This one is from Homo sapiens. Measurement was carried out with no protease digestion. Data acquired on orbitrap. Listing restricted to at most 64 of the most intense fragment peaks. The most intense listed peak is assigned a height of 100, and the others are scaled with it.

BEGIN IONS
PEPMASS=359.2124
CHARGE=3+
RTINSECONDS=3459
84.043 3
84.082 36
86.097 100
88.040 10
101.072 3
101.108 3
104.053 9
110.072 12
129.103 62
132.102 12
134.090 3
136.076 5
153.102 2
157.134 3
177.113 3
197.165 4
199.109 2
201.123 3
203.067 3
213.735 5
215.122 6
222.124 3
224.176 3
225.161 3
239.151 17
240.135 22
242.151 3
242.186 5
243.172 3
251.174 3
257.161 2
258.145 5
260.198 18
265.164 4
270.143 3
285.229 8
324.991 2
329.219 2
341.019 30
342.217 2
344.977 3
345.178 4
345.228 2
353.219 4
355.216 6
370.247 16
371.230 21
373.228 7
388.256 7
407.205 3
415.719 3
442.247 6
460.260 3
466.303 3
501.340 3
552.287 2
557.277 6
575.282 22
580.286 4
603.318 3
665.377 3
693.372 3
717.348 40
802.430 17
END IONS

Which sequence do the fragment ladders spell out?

The precursor, m/z 359.2124 with charge state 3+, has neutral mass 1074.615 Da.

From the C-terminus, the y series, with water plus one proton (19.018) as its origin:
y1 132.102: +113.084 = L/I
y2 260.198: +128.096 = K
y3 388.256: +128.058 = Q
y4 501.340: +113.084 = L/I
How far from the last y ion to MH+? 574.28 = residues not identified by this step

b ladder, starting at 1.007 for a proton, read from the N-terminus:
b2 242.186: +241.179 = a gap consistent with K + L/I
b3 373.228: +131.042 = M
b4 460.260: +87.032 = S
b5 575.282: +115.022 = D

Together the steps give <gap 241.179>MSDLQKL, with each open stretch written as its mass. Leu and Ile weigh the same, so both are written L.

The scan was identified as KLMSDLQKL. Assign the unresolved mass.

241.179 = KL (calculated 241.179)
Total: 1074.611 Da calculated, 1074.615 Da from the precursor.

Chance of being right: 99%
Explained peaks: immonium L/I at 86.10, immonium K-NH3 at 84.08, b5+ at 575.28, y3-NH3+ at 371.23, y2+ at 260.20, y3-H2O+ at 370.25, y1+ at 132.10, immonium D at 88.04, immonium M at 104.05, b3+ at 373.23, y3+ at 388.26, b4-H2O+ at 442.25, b3-H2O+ at 355.22, b5-H2O+ at 557.28, b2+ at 242.19, immonium Q at 101.07, b4+ at 460.26, a1+ at 101.11, y4+ at 501.34, b2-NH3+ at 225.16, y4++ at 251.17, b2-H2O+ at 224.18, y2-NH3+ at 243.17